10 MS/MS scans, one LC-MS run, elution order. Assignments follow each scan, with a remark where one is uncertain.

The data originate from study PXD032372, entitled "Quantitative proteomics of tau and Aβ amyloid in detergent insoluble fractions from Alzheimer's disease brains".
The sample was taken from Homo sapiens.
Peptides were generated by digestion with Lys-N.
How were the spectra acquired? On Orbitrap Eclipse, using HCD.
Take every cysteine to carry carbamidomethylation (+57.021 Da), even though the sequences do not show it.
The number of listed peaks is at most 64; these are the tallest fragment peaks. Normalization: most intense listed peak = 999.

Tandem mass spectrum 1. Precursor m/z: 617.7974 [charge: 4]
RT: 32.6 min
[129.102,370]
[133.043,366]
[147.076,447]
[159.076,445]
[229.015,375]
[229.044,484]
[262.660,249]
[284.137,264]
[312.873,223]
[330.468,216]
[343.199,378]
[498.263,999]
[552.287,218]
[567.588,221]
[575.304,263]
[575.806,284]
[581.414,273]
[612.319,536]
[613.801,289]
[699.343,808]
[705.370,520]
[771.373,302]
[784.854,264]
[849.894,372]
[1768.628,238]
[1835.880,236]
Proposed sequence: KRSEALPEHTPYCEASNPRPE
Confidence: 90%
Not ruled out: none
Chemical formula: C104H162N32O36S
Theoretical neutral mass: 2467.1550 Da
Fragment ions:
ion	m/z
y4+	498.263
y5+	612.319
y6+	699.343
b6++	343.199
b10++	575.304
b12++	705.370
b14++	849.894
AS internal	159.076
imm C(cam)	133.043
b10++ iso1	575.806

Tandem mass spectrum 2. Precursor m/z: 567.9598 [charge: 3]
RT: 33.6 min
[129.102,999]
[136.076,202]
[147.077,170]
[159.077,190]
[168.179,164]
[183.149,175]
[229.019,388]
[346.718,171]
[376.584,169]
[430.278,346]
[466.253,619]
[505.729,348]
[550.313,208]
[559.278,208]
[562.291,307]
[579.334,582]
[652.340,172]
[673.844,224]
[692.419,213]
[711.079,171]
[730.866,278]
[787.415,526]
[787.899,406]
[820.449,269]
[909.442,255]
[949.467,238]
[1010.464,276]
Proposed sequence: KDLHDANTDLIGRHP
Confidence: 60%
Not ruled out: anything else 40%
Fragment ions:
ion	m/z
y4+	466.253
y5+	579.334
y6+	692.419
y6++	346.718
b9+	1010.464
b9++	505.729
p-NH3+++	562.291

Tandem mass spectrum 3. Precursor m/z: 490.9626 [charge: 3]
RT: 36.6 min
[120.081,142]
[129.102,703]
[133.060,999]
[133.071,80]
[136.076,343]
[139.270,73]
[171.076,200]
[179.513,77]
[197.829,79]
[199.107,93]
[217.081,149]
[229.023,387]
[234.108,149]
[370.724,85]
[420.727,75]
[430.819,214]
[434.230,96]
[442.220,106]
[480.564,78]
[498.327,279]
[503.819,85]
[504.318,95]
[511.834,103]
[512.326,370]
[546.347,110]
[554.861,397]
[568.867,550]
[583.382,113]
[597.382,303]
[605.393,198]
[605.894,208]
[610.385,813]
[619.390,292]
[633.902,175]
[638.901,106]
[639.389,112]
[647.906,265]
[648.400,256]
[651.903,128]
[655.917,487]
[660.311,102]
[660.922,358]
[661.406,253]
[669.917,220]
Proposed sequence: KVARREIGILTTN
Confidence: 90%
Not ruled out: none
Chemical formula: C63H115N21O19
Theoretical neutral mass: 1469.8678 Da
Fragment ions:
ion	m/z
y1+	133.060
y2+	234.108
b6++	370.724
b9++	512.326
b10++	568.867
b11++	619.390
b12++	669.917
y2-NH3+	217.081
b9-NH3++	503.819
b11-H2O++	610.385
b12-NH3++	661.406
b9-NH3++ iso1	504.318

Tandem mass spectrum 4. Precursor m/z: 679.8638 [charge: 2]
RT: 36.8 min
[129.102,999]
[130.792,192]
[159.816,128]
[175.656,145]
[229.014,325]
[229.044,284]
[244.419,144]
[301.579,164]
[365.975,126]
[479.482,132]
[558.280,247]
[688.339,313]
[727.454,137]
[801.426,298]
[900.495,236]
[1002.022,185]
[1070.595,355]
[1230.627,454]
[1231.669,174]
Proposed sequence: KCGLVIGRGGENV
Confidence: 90%
Not ruled out: none
Chemical formula: C56H99N19O18S
Theoretical neutral mass: 1357.7136 Da
Fragment ions:
ion	m/z
y7+	688.339
y8+	801.426
y9+	900.495
y11+	1070.595
y12+	1230.627

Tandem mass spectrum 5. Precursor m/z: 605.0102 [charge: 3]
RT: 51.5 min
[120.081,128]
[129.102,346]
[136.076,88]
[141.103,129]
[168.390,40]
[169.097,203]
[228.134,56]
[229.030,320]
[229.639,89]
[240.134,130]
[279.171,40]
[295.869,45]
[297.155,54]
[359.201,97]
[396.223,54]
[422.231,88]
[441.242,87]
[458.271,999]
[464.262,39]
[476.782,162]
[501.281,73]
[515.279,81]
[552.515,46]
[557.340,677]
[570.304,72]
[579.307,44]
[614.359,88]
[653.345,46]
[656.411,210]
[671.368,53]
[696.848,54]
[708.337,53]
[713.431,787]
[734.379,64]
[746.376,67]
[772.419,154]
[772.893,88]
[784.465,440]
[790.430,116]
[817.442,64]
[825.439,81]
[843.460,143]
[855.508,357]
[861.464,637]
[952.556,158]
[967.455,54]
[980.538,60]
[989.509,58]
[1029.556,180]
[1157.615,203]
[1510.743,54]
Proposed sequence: KTTTLSGTAPAAGVVPSRV
Confidence: 90%
Not ruled out: none
Chemical formula: C78H137N23O26
Theoretical neutral mass: 1812.0105 Da
Fragment ions:
ion	m/z
y4+	458.271
y4++	229.639
y5+	557.340
y5++	279.171
y6+	656.411
y7+	713.431
y8+	784.465
y9+	855.508
y10+	952.556
y10++	476.782
b8+	790.430
b9+	861.464
b11+	1029.556
b11++	515.279
b13+	1157.615
b13++	579.307
y4-NH3+	441.242
b7-H2O+	671.368
b8-H2O+	772.419
b9-H2O+	843.460
b9-H2O++	422.231
b13-H2O++	570.304
AP-CO internal	141.103
AP internal	169.097
AGV internal	228.134
APA internal	240.134
PAAG internal	297.155
PAAGV internal	396.223

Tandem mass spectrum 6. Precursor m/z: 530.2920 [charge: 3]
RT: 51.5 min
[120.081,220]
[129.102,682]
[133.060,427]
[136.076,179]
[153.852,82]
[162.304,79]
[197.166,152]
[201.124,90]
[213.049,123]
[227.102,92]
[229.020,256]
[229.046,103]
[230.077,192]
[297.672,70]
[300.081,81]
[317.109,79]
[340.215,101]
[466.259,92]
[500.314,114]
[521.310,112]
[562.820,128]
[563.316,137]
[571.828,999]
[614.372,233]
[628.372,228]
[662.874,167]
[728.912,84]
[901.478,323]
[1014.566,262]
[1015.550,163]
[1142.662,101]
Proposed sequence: KLTSNLRTIDLSNN
Confidence: 60%
Not ruled out: anything else 40%
Fragment ions:
ion	m/z
y1+	133.060
b10+	1142.662
b10++	571.828
b11++	628.372
b13++	728.912
y2-NH3+	230.077
y3-NH3+	317.109
b10-H2O++	562.820
b10-NH3++	563.316
b12-H2O++	662.874
LS internal	201.124

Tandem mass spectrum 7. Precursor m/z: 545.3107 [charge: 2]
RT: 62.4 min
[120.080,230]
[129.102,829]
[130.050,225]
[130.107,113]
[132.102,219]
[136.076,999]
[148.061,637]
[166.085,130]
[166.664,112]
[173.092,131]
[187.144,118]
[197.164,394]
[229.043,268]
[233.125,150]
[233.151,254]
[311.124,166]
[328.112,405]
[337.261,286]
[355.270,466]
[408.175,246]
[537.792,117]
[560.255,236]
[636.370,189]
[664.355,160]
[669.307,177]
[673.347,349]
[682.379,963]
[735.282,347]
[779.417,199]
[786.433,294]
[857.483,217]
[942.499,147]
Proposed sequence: KSSEQILATL
Confidence: 90%
Not ruled out: none
Chemical formula: C47H84N12O17
Theoretical neutral mass: 1088.6077 Da
Fragment ions:
ion	m/z
y1+	132.102
y2+	233.151
b6+	673.347
b7+	786.433
b8+	857.483
Probable co-eluting peptide: KLLPDDPYE, charge 2, m/z 545.28; its peaks: y1+ 148.061, y2+ 311.124, b3+ 355.270, y3+ 408.175, b6+ 682.379, y6+ 735.282, b8+ 942.499

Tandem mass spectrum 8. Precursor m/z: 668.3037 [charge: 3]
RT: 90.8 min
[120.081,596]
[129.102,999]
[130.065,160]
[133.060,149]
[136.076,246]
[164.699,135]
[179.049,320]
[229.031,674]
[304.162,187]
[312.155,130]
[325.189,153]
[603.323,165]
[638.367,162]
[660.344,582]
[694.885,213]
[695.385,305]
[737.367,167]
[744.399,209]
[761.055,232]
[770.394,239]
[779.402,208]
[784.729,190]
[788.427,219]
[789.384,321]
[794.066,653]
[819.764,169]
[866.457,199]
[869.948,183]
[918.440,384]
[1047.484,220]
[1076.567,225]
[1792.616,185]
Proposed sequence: KFFWEM[Oxidation]AEEEGWIRE
Confidence: 90%
Not ruled out: none
Chemical formula: C93H127N21O27S
Theoretical neutral mass: 2001.8931 Da
Fragment ions:
ion	m/z
y2+	304.162
y4+	603.323
y5+	660.344
y6+	789.384
y7+	918.440
y8+	1047.484
imm F	120.081

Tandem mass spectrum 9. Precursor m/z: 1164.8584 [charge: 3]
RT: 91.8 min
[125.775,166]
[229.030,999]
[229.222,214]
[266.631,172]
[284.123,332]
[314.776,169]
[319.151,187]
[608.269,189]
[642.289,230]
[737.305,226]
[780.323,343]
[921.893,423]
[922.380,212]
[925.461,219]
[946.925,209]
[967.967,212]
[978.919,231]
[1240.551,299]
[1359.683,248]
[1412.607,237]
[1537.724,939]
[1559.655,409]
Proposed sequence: KSHCIAEVENDEM[Oxidation]PADLPSLAADFVESKDVC
Confidence: 90%
Not ruled out: none
Chemical formula: C146H230N38O55S3
Theoretical neutral mass: 3491.5531 Da
Fragment ions:
ion	m/z
y5+	608.269
y6+	737.305
y11+	1240.551
y14+	1537.724
b8+	925.461
b11++	642.289
b12+	1412.607
b13+	1559.655
b13++	780.323
b16++	921.893
PAD internal	284.123

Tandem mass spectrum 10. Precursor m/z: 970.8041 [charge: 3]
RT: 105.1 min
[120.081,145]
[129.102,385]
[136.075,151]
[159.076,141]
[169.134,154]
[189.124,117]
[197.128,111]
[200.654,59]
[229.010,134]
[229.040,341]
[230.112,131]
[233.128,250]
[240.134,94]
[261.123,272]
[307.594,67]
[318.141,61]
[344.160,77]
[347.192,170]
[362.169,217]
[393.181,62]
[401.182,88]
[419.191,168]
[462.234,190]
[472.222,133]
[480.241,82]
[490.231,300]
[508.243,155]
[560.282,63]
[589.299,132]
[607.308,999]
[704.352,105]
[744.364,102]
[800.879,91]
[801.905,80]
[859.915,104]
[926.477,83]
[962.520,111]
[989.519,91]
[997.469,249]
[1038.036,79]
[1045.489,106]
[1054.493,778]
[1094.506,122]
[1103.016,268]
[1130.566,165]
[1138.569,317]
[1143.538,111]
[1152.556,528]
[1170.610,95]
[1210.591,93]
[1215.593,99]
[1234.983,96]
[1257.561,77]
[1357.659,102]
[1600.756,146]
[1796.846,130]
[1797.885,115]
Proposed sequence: KESYPVFYLFRDGDFENPVPYTGAV
Confidence: 90%
Not ruled out: none
Chemical formula: C138H192N30O40
Theoretical neutral mass: 2909.3912 Da
Fragment ions:
ion	m/z
y2+	189.124
y4+	347.192
y6+	607.308
b4+	508.243
b13++	801.905
b16++	997.469
b17++	1054.493
b18++	1103.016
b19++	1152.556
y6-H2O+	589.299
b2-H2O+	240.134
b4-H2O+	490.231
b17-H2O++	1045.489
b18-NH3++	1094.506
b19-H2O++	1143.538
TG internal	159.076
PV-CO internal	169.134
PV internal	197.128
TGA internal	230.112
YP-CO internal	233.128
YP internal	261.123
PYT-H2O internal	344.160
PYT internal	362.169
PYTG internal	419.191
imm F	120.081
imm Y	136.075